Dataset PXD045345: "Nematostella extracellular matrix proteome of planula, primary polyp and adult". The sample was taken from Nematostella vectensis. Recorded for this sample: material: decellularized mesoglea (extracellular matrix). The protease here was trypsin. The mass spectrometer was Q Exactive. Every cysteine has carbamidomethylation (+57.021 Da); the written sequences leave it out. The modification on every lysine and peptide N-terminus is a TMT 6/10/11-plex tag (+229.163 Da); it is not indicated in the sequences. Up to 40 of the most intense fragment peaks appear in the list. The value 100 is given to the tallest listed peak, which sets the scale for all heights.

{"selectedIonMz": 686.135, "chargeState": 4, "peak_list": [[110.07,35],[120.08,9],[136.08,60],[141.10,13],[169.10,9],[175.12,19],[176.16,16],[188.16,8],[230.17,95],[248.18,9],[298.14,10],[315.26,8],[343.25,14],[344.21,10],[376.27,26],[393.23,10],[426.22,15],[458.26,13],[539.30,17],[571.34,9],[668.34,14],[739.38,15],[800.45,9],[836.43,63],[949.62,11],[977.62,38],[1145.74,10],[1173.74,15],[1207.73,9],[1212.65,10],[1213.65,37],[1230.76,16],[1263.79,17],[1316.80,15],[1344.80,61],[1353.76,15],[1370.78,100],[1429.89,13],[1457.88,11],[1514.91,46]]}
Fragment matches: 175.12: y1 | 426.22: y3 | 539.30: y4 | 668.34: y5 | 739.38: y6 | 836.43: y7 | 393.23: b1 | 977.62: b4 | 1173.74: b6 | 1230.76: b7 | 1344.80: b8 | 1457.88: b9 | 1514.91: b10 | 949.62: a4 | 1145.74: a6 | 1316.80: a8 | 1429.89: a9 | 141.10: int. PA-CO | 169.10: int. PA | 298.14: int. PAE | 110.07: imm. H | 136.08: imm. Y | 230.17: intact tag
Proposed peptides:
- YINKPVGNLGLYDPAEIHNR (99%)
Modifications: only the fixed ones
Formula: C119[13C]8H199N31[15N]2O34
Intensity explained: 66%
Backbone bonds with an ion: 13 of 19
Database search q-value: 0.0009
Order not shown by the fragments: I2-K4, P5-V6, L11-D13, H18-N19